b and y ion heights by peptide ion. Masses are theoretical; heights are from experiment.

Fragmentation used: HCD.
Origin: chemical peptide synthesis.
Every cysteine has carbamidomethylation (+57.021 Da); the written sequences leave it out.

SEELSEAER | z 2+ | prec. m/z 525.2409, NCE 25
175.1190 : 5 "y1"
217.0819 : 92 "b2"
296.1403 : 4 "y5++"
304.1616 : 6 "y2"
346.1245 : 61 "b3"
352.6823 : 2 "y6++"
375.1987 : 17 "y3"
417.2036 : 6 "y7++"
459.2086 : 15 "b4"
481.7249 : 2 "y8++"
504.2412 : 21 "y4"
546.2406 : 3 "b5"
591.2733 : 98 "y5"
675.2832 : 1 "b6"
704.3574 : 62 "y6"
746.3203 : 1 "b7"
833.4000 : 100 "y7"
875.3629 : 1 "b8"
962.4425 : 1 "y8"

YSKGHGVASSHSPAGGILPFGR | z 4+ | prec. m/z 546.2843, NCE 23
175.1190 : 1 "y1"
232.1404 : 1 "y2"
238.6344 : 30 "y4++"
251.1026 : 1 "b2"
287.1426 : 1 "b5++"
295.1765 : 13 "y5++"
315.6534 : 1 "b6++"
365.1876 : 2 "b7++"
371.1808 : 1 "b11+++"
379.2088 : 5 "y3"
400.1915 : 3 "b12+++"
400.7061 : 1 "b8++"
432.5424 : 1 "b13+++"
456.2215 : 4 "b14+++"
475.2286 : 2 "b15+++"
476.2616 : 100 "y4"
492.7849 : 10 "y10++"
494.2358 : 13 "b16+++"
531.9305 : 12 "b17+++"
536.3009 : 3 "y11++"
537.2864 : 2 "y17+++"
556.2676 : 2 "b11++"
569.6251 : 8 "b18+++"
573.2780 : 1 "b5"
589.3456 : 13 "y5"
599.7836 : 8 "b12++"
601.9761 : 1 "b19+++"
630.2994 : 1 "b6"
644.6782 : 1 "y20+++"
648.3464 : 1 "y13++"
673.6888 : 1 "y21+++"
683.8286 : 2 "b14++"
691.8624 : 1 "y14++"
712.3393 : 1 "b15++"
727.3810 : 4 "y15++"
740.8500 : 39 "b16++"
759.4512 : 1 "y7"
797.3920 : 71 "b17++"
816.4727 : 2 "y8"
853.9341 : 12 "b18++"
984.5625 : 1 "y10"
1198.5599 : 1 "b12"

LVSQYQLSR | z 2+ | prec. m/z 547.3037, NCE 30
175.1190 : 29 "y1"
213.1598 : 48 "b2"
262.1510 : 11 "y2"
375.2350 : 10 "y3"
441.2274 : 13 "y7++"
490.7616 : 25 "y8++"
503.2936 : 17 "y4"
666.3569 : 19 "y5"
794.4155 : 14 "y6"
881.4476 : 100 "y7"
980.5160 : 10 "y8"

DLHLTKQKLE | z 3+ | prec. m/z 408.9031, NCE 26
148.0604 : 25 "y1"
229.1183 : 7 "b2"
240.1343 : 5 "b4++"
259.1526 : 2 "y4++"
261.1445 : 8 "y2"
290.6581 : 1 "b5++"
323.2001 : 7 "y5++"
354.7056 : 3 "b6++"
366.1772 : 23 "b3"
373.7240 : 9 "y6++"
389.2395 : 10 "y3"
418.7349 : 1 "b7++"
430.2660 : 24 "y7++"
479.2613 : 9 "b4"
482.7823 : 8 "b8++"
498.7955 : 100 "y8++"
517.2980 : 16 "y4"
539.3244 : 13 "b9++"
555.3375 : 5 "y9++"
580.3090 : 9 "b5"
645.3930 : 5 "y5"
708.4039 : 2 "b6"
746.4407 : 7 "y6"
836.4625 : 1 "b7"
859.5247 : 3 "y7"

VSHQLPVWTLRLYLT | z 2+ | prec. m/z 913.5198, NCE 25
233.1496 : 2 "y2"
324.1666 : 15 "b3"
452.2252 : 36 "b4"
565.3093 : 81 "b5"
659.3749 : 4 "b11++"
662.3621 : 2 "b6"
665.3981 : 5 "y5"
715.9170 : 10 "b12++"
761.4304 : 8 "b7"
778.4822 : 3 "y6"
797.4487 : 35 "b13++"
820.4696 : 45 "y13++"
853.9907 : 51 "b14++"
863.9856 : 9 "y14++"
879.5298 : 8 "y7"
947.5098 : 5 "b8"
1048.5575 : 2 "b9"
1065.6091 : 8 "y8"
1161.6415 : 2 "b10"
1164.6776 : 3 "y9"
1261.7303 : 100 "y10"
1317.7427 : 1 "b11"
1374.8143 : 21 "y11"
1502.8729 : 9 "y12"

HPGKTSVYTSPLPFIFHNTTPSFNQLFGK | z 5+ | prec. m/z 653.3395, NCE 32
147.1128 : 25 "y1"
204.1343 : 49 "y2"
235.1190 : 41 "b2"
351.2027 : 60 "y3"
353.6978 : 5 "y6++"
427.2320 : 7 "y7++"
435.7271 : 5 "b8++"
455.9102 : 3 "b13+++"
464.2867 : 40 "y4"
470.7480 : 15 "y8++"
486.2509 : 11 "b9++"
519.2744 : 61 "y9++"
529.7669 : 100 "b10++"
569.7982 : 18 "y10++"
578.2933 : 26 "b11++"
584.3019 : 3 "y15+++"
592.3453 : 24 "y5"
634.8353 : 54 "b12++"
637.3369 : 4 "b17+++"
675.3511 : 4 "b18+++"
677.3435 : 6 "y12++"
683.3617 : 4 "b13++"
703.3703 : 9 "y18+++"
706.3882 : 50 "y6"
707.3835 : 25 "b7"
709.0337 : 6 "b19+++"
742.7162 : 4 "b20+++"
756.8959 : 6 "b14++"
813.4379 : 6 "b15++"
819.4072 : 5 "y14++"
853.4567 : 27 "y7"
870.4468 : 9 "b8"
940.4887 : 29 "y8"
949.4834 : 8 "y16++"
971.4945 : 7 "b9"
971.4958 : 7 "b26+++"
998.0098 : 21 "y17++"
1020.5187 : 11 "b27+++"
1037.5415 : 38 "y9"
1058.5265 : 10 "b10"
1268.6633 : 8 "b12"

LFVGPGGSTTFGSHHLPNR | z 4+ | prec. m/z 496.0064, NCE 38
175.1190 : 26 "y1"
261.1598 : 40 "b2"
289.1619 : 2 "y2"
318.6824 : 10 "y5++"
386.2146 : 100 "y3"
387.2119 : 30 "y6++"
417.2496 : 8 "b4"
430.7279 : 1 "y7++"
459.2386 : 17 "y8++"
499.2987 : 58 "y4"
522.2587 : 7 "y15+++"
532.7728 : 28 "y9++"
583.2967 : 17 "y10++"
628.3453 : 1 "b7"
633.8206 : 7 "y11++"
636.3576 : 63 "y5"
705.8473 : 3 "y13++"
734.3580 : 18 "y14++"
773.4165 : 11 "y6"
811.3951 : 1 "y16++"
860.4485 : 7 "y7"
917.4700 : 24 "y8"
917.4727 : 24 "b10"
1064.5385 : 13 "y9"
1064.5411 : 13 "b11"
1165.5861 : 4 "y10"

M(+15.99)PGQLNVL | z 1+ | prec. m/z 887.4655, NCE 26
245.0954 : 6 "b2"
302.1169 : 2 "b3"
345.2133 : 2 "y3"
430.1755 : 43 "b4"
458.2973 : 5 "y4"
543.2595 : 58 "b5"
586.3559 : 5 "y5"
643.3774 : 8 "y6"
657.3025 : 34 "b6"
740.4301 : 17 "y7"
756.3709 : 100 "b7"

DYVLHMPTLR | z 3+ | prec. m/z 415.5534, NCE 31
175.1190 : 11 "y1"
243.6554 : 4 "y4++"
279.0975 : 12 "b2"
288.2030 : 3 "y2"
377.7051 : 59 "y6++"
378.1660 : 1 "b3"
389.2507 : 6 "y3"
434.2471 : 14 "y7++"
483.7813 : 11 "y8++"
486.3035 : 100 "y4"
565.3130 : 2 "y9++"
617.3439 : 60 "y5"
628.3090 : 2 "b5"
754.4028 : 26 "y6"
867.4869 : 4 "y7"

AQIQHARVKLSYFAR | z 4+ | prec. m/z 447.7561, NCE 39
175.1190 : 100 "y1"
200.1030 : 67 "b2"
246.1561 : 48 "y2"
278.6476 : 3 "y4++"
313.1870 : 3 "b3"
393.2245 : 96 "y3"
403.2250 : 2 "b7++"
404.2400 : 2 "y10+++"
442.7531 : 2 "y7++"
449.9263 : 32 "y11+++"
452.7592 : 2 "b8++"
492.2873 : 2 "y8++"
516.8067 : 1 "b9++"
530.3072 : 4 "y13+++"
556.2878 : 48 "y4"
570.3378 : 15 "y9++"
605.8564 : 65 "y10++"
643.3198 : 82 "y5"
674.3859 : 96 "y11++"
738.4152 : 45 "y12++"
756.4039 : 38 "y6"
794.9572 : 2 "y13++"
884.4988 : 11 "y7"
983.5673 : 8 "y8"

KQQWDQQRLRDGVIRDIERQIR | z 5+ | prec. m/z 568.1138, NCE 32
175.1190 : 100 "y1"
257.1608 : 13 "b2"
272.1680 : 8 "y6+++"
286.6850 : 16 "y4++"
288.2030 : 21 "y2"
385.2194 : 6 "b3"
400.2387 : 9 "y9+++"
407.7483 : 72 "y6++"
416.2616 : 9 "y3"
452.2686 : 64 "y11+++"
465.2618 : 11 "y7++"
490.6110 : 17 "y12+++"
494.9235 : 6 "b11+++"
549.7756 : 5 "b8++"
636.6819 : 7 "b15+++"
675.0242 : 23 "b16+++"
684.3682 : 8 "b10++"
686.3256 : 23 "b5"
741.8817 : 15 "b11++"

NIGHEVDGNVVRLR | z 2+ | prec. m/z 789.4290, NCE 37
175.1190 : 100 "y1"
228.1343 : 23 "b2"
288.2030 : 29 "y2"
407.2563 : 29 "y7++"
551.2573 : 32 "b5"
647.3547 : 22 "y11++"
675.8655 : 38 "y12++"
765.3526 : 41 "b7"
813.5054 : 100 "y7"
928.5323 : 19 "y8"
1290.6549 : 22 "b12"

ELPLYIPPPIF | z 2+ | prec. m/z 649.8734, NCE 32
166.0863 : 68 "y1"
243.1339 : 25 "b2"
279.1703 : 15 "y2"
340.1867 : 10 "b3"
376.2231 : 24 "y3"
453.2708 : 14 "b4"
473.2758 : 69 "y4"
570.3286 : 100 "y5"
616.3341 : 28 "b5"
729.4182 : 37 "b6"